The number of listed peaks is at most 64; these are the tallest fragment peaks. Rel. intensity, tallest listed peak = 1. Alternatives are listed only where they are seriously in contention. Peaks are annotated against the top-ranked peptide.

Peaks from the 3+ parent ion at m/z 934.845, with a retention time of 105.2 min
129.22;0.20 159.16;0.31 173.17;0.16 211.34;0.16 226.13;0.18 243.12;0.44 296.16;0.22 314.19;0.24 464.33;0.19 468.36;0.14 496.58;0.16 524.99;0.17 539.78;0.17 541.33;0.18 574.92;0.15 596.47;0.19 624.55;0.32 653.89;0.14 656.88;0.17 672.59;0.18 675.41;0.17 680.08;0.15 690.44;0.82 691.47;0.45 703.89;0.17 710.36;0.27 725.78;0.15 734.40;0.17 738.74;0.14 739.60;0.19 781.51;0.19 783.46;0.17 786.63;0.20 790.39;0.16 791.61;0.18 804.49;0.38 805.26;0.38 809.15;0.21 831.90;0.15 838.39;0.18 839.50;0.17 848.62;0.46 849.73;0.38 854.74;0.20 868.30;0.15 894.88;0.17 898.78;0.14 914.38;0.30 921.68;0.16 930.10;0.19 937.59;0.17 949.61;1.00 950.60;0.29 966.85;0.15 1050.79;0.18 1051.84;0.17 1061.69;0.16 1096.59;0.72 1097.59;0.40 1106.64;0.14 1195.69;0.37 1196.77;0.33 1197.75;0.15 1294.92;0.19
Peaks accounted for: 464.33 is y4 | 690.44 is y6 +PE | 791.61 is y7 +T | 848.62 is y8 +G | 949.61 is y9 +T | 1096.59 is y10 +F | 1195.69 is y11 +V | 243.12 is b2 +NK | 314.19 is b3 +A | 710.36 is b6 +PLW | 781.51 is b7 +A | 838.39 is b8 +G | 937.59 is b9 +V | 1050.79 is b10 +L | 804.49 is b16 2+ | 129.22 is y1-H2O | 226.13 is b2-NH3 | 296.16 is b3-H2O | 159.16 is imm W | 691.47 is y6 isotope | 950.60 is y9 isotope | 1097.59 is y10 isotope
Call: NKAPLWAGVLTTAGNLVFTGTPEGFLK
Conf.: 0.99
Other contenders: none
Modified residues: none; Bonds covered: 14 of 26; Stretches of unproven order: N1-K2, P4-W6, T11-L16, P22-E23, G24-K27

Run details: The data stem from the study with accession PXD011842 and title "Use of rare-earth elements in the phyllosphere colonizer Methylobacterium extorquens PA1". Sample organism: Methylorubrum extorquens PA1. Sample details: strain: PA1; material: bacterial cells. Enzymatic digestion was performed using trypsin. Instrument used: Orbitrap Fusion. Fragmentation used: HCD. The fragment scans are low resolution (about ±0.5 m/z).